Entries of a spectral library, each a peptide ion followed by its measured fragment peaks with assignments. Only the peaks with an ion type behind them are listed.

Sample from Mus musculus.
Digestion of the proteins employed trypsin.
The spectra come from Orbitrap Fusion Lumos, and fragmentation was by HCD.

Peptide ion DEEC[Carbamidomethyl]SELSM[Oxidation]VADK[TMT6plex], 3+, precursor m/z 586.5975
173.129	13	internal-LS-CO
201.124	4	internal-LS
217.082	34	a2
230.170	19	tag ion
235.075	8	internal-SM[Oxidation]
245.077	25	b2
290.081	5	internal-EC[Carbamidomethyl]
359.103	11	internal-EC[Carbamidomethyl]S-H2O
374.120	12	b3
376.276	66	y1
377.113	9	internal-EC[Carbamidomethyl]S
491.303	69	y2
534.151	5	b4
544.329	6	y3-H2O
562.340	100	y3
603.172	4	b5-H2O
661.409	40	y4
732.214	7	b6-H2O
744.446	6	y5-CH4SO
750.224	7	b6
831.477	12	y6-CH4SO
895.476	4	y6
Assignment confidence: high

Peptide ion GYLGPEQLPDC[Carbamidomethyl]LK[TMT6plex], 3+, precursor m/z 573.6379
133.043	8	imm. C(cam)
136.075	31	imm. Y
155.081	8	internal-GP
185.092	9	internal-PD-CO
193.097	52	a2
199.107	8	internal-PE-CO
213.087	21	internal-PD
221.092	14	b2
227.102	20	internal-PE
230.170	14	tag ion
284.124	17	internal-GPE
334.175	7	b3
355.161	37	internal-PEQ
373.117	16	internal-PDC[Carbamidomethyl]
376.275	100	y1
397.209	4	internal-LGPE
412.182	15	internal-GPEQ
431.239	17	y5++
487.781	5	y6++
489.359	50	y2
617.292	5	b6
649.390	63	y3
764.417	53	y4
843.459	8	y5-H2O
861.469	99	y5
974.553	9	y6
Assignment confidence: high

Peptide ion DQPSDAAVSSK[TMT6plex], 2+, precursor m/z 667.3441
157.097	5	internal-PS-CO
185.092	6	internal-PS
226.082	3	b2-H2O
227.066	7	b2-NH3
230.170	10	tag ion
244.093	14	b2
258.108	3	internal-DAA
274.103	3	internal-SDA
282.108	9	internal-PSD-H2O
300.119	33	internal-PSD
345.141	3	internal-SDAA
371.156	21	internal-PSDA
376.276	15	y1
411.151	3	b4-NH3
442.193	23	internal-PSDAA
463.308	26	y2
532.329	3	y3-H2O
541.262	5	internal-PSDAAV
545.801	3	y9++
550.340	100	y3
631.398	2	y4-H2O
649.408	62	y4
720.445	47	y5
791.482	24	y6
906.509	21	y7
975.530	3	y8-H2O
993.541	21	y8
1072.584	2	y9-H2O
1090.594	32	y9
Assignment confidence: high